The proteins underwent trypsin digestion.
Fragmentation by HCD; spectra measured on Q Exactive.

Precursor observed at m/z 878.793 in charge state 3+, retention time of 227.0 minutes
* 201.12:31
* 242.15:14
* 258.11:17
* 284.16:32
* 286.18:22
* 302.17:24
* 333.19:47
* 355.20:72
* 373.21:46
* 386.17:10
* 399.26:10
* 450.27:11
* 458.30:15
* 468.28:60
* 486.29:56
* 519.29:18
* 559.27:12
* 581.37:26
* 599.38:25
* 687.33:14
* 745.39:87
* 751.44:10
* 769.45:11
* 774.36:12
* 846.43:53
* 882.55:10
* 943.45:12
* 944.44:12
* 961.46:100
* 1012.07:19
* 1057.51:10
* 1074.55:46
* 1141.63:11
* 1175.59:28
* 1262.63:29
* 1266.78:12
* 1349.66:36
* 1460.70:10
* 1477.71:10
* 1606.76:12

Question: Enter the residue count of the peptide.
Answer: The peptide has 24 residues.

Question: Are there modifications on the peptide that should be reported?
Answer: No, nothing to report.

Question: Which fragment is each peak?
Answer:
333.19,y2
519.29,y4
745.39,y6
846.43,y7
961.46,y8
1074.55,y9
1175.59,y10
1262.63,y11
1349.66,y12
1477.71,y13
1606.76,y14
201.12,b2
302.17,b3
373.21,b4
486.29,b5
599.38,b6
943.45,y8-H2O
944.44,y8-NH3
1057.51,y9-NH3
1460.70,y13-NH3
284.16,b3-H2O
355.20,b4-H2O
468.28,b5-H2O
581.37,b6-H2O
769.45,b8-H2O
458.30,a5
242.15,int. LQ
258.11,int. QE
286.18,int. ITA
386.17,int. QEQ
399.26,int. ITAL

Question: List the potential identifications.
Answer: SITALISTLQEQSSTLDTPESVWK [99%]